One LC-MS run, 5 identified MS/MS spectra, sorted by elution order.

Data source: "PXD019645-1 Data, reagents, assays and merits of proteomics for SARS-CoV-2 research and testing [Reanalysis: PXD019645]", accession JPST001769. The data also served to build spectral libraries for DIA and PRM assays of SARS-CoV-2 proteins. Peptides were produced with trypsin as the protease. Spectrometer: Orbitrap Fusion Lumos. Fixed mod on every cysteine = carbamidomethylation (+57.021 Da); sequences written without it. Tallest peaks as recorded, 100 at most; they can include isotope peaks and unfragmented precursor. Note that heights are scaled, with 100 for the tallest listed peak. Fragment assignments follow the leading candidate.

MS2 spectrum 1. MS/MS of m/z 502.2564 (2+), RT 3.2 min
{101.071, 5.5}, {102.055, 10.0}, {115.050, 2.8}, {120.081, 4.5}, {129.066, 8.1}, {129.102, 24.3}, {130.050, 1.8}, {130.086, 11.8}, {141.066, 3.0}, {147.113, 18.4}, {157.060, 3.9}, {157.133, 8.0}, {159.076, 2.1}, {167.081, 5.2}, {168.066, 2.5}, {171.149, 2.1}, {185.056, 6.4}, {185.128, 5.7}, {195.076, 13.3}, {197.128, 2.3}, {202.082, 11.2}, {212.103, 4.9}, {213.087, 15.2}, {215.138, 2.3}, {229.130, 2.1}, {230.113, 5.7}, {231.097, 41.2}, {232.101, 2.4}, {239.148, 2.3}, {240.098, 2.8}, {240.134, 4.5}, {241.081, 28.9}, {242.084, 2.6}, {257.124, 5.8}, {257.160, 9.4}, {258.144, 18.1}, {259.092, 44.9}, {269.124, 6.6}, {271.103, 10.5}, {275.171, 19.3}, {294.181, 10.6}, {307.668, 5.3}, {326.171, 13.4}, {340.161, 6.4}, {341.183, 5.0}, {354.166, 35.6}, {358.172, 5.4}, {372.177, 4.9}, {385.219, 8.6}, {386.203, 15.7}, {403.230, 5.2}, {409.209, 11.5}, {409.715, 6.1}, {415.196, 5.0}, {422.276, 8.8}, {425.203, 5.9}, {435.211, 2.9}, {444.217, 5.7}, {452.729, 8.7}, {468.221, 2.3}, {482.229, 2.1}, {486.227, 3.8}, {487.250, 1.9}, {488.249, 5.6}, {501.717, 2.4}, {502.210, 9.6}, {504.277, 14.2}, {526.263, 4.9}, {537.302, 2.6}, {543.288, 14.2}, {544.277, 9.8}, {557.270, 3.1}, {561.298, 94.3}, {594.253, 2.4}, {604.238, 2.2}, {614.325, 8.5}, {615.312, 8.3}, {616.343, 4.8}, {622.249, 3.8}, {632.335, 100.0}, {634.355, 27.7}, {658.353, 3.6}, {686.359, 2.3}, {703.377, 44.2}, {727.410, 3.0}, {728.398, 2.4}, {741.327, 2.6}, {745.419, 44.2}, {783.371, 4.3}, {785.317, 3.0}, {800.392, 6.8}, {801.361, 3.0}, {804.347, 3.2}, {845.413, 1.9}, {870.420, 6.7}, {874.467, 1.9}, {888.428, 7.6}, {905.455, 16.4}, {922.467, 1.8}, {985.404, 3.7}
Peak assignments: 147.11 is y1 +K; 275.17 is y2 +Q; 403.23 is y3 +Q; 504.28 is y4 +T; 561.30 is y5 +G; 632.34 is y6 +A; 745.42 is y7 +L; 874.47 is y8 +E; 259.09 is b2 +EE; 372.18 is b3 +L; 129.10 is y1-H2O; 130.09 is y1-NH3; 257.16 is y2-H2O; 258.14 is y2-NH3; 385.22 is y3-H2O; 386.20 is y3-NH3; 487.25 is y4-NH3; 543.29 is y5-H2O; 544.28 is y5-NH3; 614.33 is y6-H2O; 615.31 is y6-NH3; 307.67 is y6-H2O^2+; 727.41 is y7-H2O; 728.40 is y7-NH3; 241.08 is b2-H2O; 354.17 is b3-H2O; 425.20 is b4-H2O; 482.23 is b5-H2O; 102.06 is a1; 231.10 is a2; 129.07 is internal AG; 141.07 is internal GT-H2O; 157.13 is internal LA-CO; 159.08 is internal GT; 185.13 is internal LA; 212.10 is internal TQ-H2O; 229.13 is internal QQ-CO; 230.11 is internal TQ; 257.12 is internal QQ; 340.16 is internal TQQ-H2O; 358.17 is internal TQQ; 415.20 is internal GTQQ; 101.07 is imm. Q; 232.10 is a2 iso1; 242.08 is b2-H2O iso1
Possible sequences:
* EELAGTQQK (almost certain, 99%)
Mass error: +0.1 ppm
Precursor neutral mass: 1002.498 Da
Residues the ladder does not order: none

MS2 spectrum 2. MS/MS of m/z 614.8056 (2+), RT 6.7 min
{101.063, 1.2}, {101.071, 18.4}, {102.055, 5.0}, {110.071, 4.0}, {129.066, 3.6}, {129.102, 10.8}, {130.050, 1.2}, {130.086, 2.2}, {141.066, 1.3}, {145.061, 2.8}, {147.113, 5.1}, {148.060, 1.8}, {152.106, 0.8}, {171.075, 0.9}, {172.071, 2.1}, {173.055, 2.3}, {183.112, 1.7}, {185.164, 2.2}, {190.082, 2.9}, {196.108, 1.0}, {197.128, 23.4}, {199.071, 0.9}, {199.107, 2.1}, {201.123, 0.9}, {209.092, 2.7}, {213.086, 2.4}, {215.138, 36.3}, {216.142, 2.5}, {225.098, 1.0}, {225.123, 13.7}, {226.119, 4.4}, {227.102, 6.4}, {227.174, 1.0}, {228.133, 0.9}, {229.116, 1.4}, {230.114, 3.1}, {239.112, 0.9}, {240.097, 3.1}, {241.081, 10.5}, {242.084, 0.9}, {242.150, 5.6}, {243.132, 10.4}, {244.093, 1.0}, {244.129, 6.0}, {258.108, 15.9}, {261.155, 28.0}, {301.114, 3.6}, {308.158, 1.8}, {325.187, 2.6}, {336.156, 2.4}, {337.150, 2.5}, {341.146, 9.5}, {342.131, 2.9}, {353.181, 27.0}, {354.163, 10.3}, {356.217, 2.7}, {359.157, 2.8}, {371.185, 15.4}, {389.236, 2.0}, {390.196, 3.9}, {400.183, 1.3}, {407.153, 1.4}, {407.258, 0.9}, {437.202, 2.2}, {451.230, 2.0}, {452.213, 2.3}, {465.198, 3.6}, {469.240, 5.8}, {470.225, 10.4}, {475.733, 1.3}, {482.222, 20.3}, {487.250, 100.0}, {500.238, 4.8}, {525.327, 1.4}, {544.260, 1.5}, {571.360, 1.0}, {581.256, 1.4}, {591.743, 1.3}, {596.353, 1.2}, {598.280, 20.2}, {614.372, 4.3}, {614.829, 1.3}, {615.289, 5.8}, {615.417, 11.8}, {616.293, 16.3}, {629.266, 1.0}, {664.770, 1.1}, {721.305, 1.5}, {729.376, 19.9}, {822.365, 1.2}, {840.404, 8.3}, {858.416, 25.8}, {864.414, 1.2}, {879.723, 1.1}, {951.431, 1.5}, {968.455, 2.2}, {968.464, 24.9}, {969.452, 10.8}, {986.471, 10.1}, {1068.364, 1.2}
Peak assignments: 147.11 is y1 +K; 261.16 is y2 +N; 390.20 is y3 +E; 487.25 is y4 +P; 729.38 is y6 +LE; 858.42 is y7 +E; 986.47 is y8 +Q; 243.13 is b2 +EL; 500.24 is b4 +QE; 968.46 is b8; 129.10 is y1-H2O; 130.09 is y1-NH3; 244.13 is y2-NH3; 469.24 is y4-H2O; 470.23 is y4-NH3; 598.28 is y5-H2O; 840.40 is y7-H2O; 968.46 is y8-H2O; 969.45 is y8-NH3; 225.12 is b2-H2O; 353.18 is b3-H2O; 354.16 is b3-NH3; 482.22 is b4-H2O; 951.43 is b8-NH3; 102.06 is a1; 215.14 is a2; 199.11 is internal EP-CO; 209.09 is internal EP-H2O; 227.10 is internal EP; 230.11 is internal QE-CO; 240.10 is internal QE-H2O; 242.15 is internal LQ; 244.09 is internal EN; 258.11 is internal QE; 341.15 is internal PEN; 101.07 is imm. Q; 216.14 is a2 iso1
Possible sequences:
* ELQELEPENK (almost certain, 99%)
Mass error: -1.3 ppm
Precursor neutral mass: 1227.597 Da
Residues the ladder does not order: E1-L2, L5-E6

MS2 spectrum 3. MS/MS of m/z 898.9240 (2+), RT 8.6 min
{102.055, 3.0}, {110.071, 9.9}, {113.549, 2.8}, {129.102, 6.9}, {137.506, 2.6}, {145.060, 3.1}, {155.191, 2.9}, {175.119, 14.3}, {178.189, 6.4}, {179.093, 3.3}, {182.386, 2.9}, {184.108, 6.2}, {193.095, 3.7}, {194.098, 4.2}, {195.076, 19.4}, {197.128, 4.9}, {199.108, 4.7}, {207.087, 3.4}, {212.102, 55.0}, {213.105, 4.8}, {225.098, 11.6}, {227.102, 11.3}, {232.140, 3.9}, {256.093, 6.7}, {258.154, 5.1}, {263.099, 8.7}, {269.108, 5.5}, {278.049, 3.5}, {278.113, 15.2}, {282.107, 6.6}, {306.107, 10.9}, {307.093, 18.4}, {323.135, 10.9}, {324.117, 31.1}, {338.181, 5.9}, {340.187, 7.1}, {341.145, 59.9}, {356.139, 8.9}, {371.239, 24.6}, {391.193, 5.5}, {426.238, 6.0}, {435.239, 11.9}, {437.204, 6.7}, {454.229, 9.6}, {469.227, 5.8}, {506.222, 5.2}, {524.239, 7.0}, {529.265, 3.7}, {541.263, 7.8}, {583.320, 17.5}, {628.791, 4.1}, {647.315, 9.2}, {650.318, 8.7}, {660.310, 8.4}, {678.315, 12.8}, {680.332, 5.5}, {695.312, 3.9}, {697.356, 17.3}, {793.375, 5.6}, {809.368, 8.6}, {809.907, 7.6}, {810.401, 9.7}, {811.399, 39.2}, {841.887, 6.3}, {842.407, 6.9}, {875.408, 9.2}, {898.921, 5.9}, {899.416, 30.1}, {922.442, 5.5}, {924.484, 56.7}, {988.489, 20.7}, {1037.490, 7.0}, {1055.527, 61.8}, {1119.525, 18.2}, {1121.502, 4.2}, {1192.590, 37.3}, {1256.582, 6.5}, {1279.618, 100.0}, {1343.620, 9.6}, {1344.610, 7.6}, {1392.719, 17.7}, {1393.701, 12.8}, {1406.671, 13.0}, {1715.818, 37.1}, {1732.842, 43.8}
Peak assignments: 175.12 is y1 +R; 435.24 is y3 +IM(+15.99); 647.32 is y5 +PD; 875.41 is y7 +NN; 988.49 is y8 +L; 1119.53 is y9 +M; 1256.58 is y10 +H; 628.79 is y10^2+; 1343.62 is y11 +S; 793.38 is y13^2+ +EI; 841.89 is y14^2+ +P; 212.10 is b2 +NP; 341.15 is b3 +E; 454.23 is b4 +I; 541.26 is b5 +S; 678.32 is b6 +H; 809.37 is b7 +M; 922.44 is b8 +L; 258.15 is y2-CH4SO; 371.24 is y3-CH4SO; 583.32 is y5-CH4SO; 697.36 is y6-CH4SO; 811.40 is y7-CH4SO; 924.48 is y8-CH4SO; 1055.53 is y9-CH4SO; 1192.59 is y10-CH4SO; 1279.62 is y11-CH4SO; 809.91 is y14-CH4SO^2+; 195.08 is b2-NH3; 323.14 is b3-H2O; 324.12 is b3-NH3; 437.20 is b4-NH3; 524.24 is b5-NH3; 660.31 is b6-H2O; 184.11 is a2; 898.92 is precursor^2+; 338.18 is internal ISH; 340.19 is internal PEI; 356.14 is internal SHM; 695.31 is internal PEISHM; 102.06 is imm. E; 110.07 is imm. H; 213.11 is b2 iso1
Possible sequences:
* NPEISHMLNNPDIM(+15.99)R (almost certain, 99%)
Mass error: -0.6 ppm
Precursor neutral mass: 1795.833 Da
Residues the ladder does not order: P11-D12, I13-M14

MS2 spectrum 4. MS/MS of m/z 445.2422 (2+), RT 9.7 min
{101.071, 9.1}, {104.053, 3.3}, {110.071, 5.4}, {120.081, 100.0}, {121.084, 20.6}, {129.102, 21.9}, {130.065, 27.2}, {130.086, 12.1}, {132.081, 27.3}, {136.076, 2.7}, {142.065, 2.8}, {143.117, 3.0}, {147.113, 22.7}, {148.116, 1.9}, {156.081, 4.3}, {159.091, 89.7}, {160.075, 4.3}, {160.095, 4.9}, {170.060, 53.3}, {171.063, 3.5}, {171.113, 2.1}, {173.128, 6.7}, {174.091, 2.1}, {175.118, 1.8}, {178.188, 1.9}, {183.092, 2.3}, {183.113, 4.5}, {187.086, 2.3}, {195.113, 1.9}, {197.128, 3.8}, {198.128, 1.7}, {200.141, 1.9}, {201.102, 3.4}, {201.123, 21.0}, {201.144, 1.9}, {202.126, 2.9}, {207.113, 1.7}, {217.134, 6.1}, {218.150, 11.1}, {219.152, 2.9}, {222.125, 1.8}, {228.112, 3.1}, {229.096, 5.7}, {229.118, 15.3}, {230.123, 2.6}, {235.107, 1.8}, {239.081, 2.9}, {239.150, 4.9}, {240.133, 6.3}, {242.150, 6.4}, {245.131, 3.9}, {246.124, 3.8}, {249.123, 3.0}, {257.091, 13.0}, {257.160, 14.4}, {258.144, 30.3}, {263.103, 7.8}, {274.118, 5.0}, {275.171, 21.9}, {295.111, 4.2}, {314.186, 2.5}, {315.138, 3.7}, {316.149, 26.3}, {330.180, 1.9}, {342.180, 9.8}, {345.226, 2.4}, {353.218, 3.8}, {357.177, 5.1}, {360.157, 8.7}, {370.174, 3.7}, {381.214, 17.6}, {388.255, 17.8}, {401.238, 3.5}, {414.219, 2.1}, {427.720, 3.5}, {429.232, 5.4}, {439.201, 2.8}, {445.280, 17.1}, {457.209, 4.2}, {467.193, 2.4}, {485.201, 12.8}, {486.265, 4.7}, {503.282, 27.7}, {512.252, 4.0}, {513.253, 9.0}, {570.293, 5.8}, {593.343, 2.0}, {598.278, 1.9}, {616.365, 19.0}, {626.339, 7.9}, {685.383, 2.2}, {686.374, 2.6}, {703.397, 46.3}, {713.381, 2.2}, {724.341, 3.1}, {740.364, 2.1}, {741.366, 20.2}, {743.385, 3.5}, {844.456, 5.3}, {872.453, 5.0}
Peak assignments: 147.11 is y1 +K; 275.17 is y2 +Q; 388.26 is y3 +L; 503.28 is y4 +D; 616.37 is y5 +I; 703.40 is y6 +S; 274.12 is b2 +WS; 129.10 is y1-H2O; 130.09 is y1-NH3; 257.16 is y2-H2O; 258.14 is y2-NH3; 685.38 is y6-H2O; 686.37 is y6-NH3; 246.12 is a2; 316.15 is internal SID; 357.18 is internal DLQ; 429.23 is internal SIDL; 101.07 is imm. Q; 159.09 is imm. W; 148.12 is y1 iso1; 160.10 is imm. W iso1
Possible sequences:
* WSIDLQK (almost certain, 99%)
Mass error: -0.8 ppm
Precursor neutral mass: 888.470 Da
Residues the ladder does not order: none

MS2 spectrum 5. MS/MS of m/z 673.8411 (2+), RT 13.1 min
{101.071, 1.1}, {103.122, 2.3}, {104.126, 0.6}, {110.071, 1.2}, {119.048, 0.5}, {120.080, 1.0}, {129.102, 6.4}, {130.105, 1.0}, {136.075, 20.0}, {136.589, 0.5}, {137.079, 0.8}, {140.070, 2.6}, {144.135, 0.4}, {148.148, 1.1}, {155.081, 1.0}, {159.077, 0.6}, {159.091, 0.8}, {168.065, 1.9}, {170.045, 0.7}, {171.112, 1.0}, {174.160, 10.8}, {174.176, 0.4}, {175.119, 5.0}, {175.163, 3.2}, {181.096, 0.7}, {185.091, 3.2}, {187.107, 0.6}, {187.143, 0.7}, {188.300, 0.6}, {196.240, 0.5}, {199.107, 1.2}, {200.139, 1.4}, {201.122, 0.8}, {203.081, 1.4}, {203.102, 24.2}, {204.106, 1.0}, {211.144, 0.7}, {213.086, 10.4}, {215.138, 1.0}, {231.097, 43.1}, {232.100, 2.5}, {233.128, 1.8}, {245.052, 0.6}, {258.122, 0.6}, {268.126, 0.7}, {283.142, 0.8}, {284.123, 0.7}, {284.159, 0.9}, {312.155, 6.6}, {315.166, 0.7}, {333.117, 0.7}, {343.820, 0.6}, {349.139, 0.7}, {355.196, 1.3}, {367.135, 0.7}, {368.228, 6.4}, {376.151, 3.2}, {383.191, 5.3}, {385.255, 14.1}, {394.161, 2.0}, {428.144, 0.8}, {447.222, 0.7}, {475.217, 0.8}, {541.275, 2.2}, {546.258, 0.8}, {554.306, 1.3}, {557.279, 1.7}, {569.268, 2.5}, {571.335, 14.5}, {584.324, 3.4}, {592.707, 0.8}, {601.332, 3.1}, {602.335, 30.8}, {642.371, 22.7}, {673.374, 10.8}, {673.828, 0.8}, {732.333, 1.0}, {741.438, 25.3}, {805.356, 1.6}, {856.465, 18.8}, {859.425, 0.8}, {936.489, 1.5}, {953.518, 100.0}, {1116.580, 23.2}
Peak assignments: 175.12 is y1 +R; 385.26 is y3 +PL; 571.34 is y4 +W; 642.37 is y5 +A; 741.44 is y6 +V; 856.47 is y7 +D; 953.52 is y8 +P; 1116.58 is y9 +Y; 231.10 is b2 +TE; 394.16 is b3 +Y; 368.23 is y3-NH3; 554.31 is y4-NH3; 936.49 is y8-NH3; 213.09 is b2-H2O; 376.15 is b3-H2O; 203.10 is a2; 171.11 is internal VA; 211.14 is internal PL; 258.12 is internal AW; 312.16 is internal PDV; 383.19 is internal PDVA; 475.22 is internal YPDV; 569.27 is internal PDVAW; 136.08 is imm. Y; 159.09 is imm. W; 137.08 is imm. Y iso1; 204.11 is a2 iso1; 232.10 is b2 iso1
Possible sequences:
* TEYPDVAWPLR (almost certain, 99%)
Mass error: +0.7 ppm
Precursor neutral mass: 1345.668 Da
Residues the ladder does not order: T1-E2, P9-L10